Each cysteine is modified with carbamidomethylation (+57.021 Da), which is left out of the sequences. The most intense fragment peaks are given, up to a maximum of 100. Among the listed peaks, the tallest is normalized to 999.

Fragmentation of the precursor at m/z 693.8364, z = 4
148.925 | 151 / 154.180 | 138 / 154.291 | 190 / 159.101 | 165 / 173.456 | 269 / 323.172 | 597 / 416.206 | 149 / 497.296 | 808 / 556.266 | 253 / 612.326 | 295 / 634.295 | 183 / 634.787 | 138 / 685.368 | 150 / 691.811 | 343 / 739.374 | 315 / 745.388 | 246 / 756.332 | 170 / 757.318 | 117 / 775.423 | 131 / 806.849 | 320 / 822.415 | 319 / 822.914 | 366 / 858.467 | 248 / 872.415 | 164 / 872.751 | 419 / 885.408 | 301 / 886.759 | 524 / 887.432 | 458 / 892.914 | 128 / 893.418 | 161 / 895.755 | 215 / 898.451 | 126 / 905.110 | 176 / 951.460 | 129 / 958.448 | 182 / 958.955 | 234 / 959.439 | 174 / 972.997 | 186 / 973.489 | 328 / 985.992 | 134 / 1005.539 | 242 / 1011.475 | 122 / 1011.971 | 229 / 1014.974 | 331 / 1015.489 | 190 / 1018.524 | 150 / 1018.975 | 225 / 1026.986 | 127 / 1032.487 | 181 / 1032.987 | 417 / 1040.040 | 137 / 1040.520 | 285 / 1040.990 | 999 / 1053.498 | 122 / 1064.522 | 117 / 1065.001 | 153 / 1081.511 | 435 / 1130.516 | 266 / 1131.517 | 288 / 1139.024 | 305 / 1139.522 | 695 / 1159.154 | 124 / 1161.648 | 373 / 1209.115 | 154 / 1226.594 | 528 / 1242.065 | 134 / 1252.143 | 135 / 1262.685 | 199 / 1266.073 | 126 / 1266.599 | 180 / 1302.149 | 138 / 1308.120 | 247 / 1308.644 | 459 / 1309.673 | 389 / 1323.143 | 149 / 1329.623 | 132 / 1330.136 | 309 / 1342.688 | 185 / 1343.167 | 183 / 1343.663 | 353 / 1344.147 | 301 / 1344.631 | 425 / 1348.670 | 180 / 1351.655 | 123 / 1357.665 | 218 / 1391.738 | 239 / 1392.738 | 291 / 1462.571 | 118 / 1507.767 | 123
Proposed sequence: AAYEPPVLFRTEDHFPGCGDRPQL 99%
PTMs: only the fixed ones
Calculated mass: 2771.3126 Da
Cleavages seen: 15 of 23
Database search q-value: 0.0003
Protein: Biogenesis of lysosome-related organelles complex 1 subunit 4 (Bloc1s4, Q8VED2)
Residues: 192-215
Species: Mus musculus
Measured neutral mass: 2771.316 Da
Order not shown by the fragments: A2-Y3, E4-P6, F15-G17, C18-G19, R21-Q23
Interpreted peaks: z4+ = 497.296; c20++ iso1 = 1139.522; c3+ = 323.172; c23+++ = 886.759; c19++ = 1081.511; c10+ = 1161.648; c14++ iso1 = 822.914; z12++ = 691.811; z17++ = 1014.974; z14++ = 806.849; c14++ = 822.415; c23++ iso1 = 1330.136; c20++ = 1139.024; z5+ = 612.326; c12+ iso1 = 1392.738; z10+ iso1 = 1131.517; z10+ = 1130.516; c8+ = 858.467; c7+ = 745.388; c9+ = 1005.539; c12+ = 1391.738; z16++ iso1 = 958.955; z23+++ = 895.755; c11+ = 1262.685; c17++ = 972.997; z11++ = 634.295; z16++ = 958.448; z13++ = 756.332; c2-H+ = 159.101; y6+ = 685.368; c23++ = 1329.623; z18++ = 1064.522

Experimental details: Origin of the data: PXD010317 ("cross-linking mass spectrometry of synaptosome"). The biological material was derived from Mus musculus. Experimental condition: run type: fraction series; strain: C57BL/6; material: cerebellum; extract: synaptosome fraction; treatment: DSSO cross-linking; fraction: SCX fraction 18. The enzyme used for digestion was trypsin. Fragmentation was carried out by ETD, with LTQ Orbitrap Elite as the instrument.